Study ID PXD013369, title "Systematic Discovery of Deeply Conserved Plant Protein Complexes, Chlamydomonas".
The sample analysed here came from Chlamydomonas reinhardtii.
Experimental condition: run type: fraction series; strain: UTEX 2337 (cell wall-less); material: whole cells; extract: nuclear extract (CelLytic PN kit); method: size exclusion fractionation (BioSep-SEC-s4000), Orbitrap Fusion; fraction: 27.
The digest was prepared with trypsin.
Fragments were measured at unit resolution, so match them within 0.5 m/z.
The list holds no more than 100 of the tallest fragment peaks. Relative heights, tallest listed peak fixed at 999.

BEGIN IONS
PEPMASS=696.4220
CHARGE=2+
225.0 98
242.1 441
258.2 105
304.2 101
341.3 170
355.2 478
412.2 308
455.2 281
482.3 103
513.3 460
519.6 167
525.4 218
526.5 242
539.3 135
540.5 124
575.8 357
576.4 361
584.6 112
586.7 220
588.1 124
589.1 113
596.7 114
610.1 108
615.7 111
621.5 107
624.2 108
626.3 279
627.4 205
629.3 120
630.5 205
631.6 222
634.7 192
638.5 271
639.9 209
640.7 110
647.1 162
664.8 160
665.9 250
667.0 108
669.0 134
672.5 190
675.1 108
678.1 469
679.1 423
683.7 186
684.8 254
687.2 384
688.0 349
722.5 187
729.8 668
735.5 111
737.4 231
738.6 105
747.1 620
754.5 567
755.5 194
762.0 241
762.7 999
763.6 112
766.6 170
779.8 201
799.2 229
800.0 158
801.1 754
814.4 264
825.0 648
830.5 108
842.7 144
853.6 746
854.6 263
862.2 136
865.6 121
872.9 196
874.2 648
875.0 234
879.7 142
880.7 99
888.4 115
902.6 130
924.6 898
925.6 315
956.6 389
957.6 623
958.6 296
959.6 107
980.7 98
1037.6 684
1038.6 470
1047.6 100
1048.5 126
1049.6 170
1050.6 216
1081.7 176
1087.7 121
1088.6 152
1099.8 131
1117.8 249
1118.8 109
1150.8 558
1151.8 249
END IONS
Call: LQILAVQITHQK [99%]
Modified residues: none
Formula: C63H110N18O17
Monoisotopic mass: 1390.8296 Da
Mass error: -0.1 ppm
Protein: MI domain-containing protein (CHLRE_17g696250v5, A0A2K3CNL9)
Precursor neutral mass: 1390.829 Da
Residues the ladder does not order: H10-K12
Ion assignments: 242.1 [b2] | 258.2 [y2-NH3] | 355.2 [b3] | 412.2 [y3] | 513.3 [y4] | 539.3 [b5] | 575.8 [y10 2+] | 626.3 [y5] | 638.5 [b6] | 639.9 [y11 2+] | 687.2 [p-H2O 2+] | 737.4 [y6-NH3] | 738.6 [y6-NH3 iso1] | 754.5 [y6] | 755.5 [y6 iso1] | 853.6 [y7] | 854.6 [y7 iso1] | 879.7 [b8] | 880.7 [b8 iso1] | 924.6 [y8] | 925.6 [y8 iso1] | 980.7 [b9] | 1037.6 [y9] | 1038.6 [y9 iso1] | 1150.8 [y10] | 1151.8 [y10 iso1]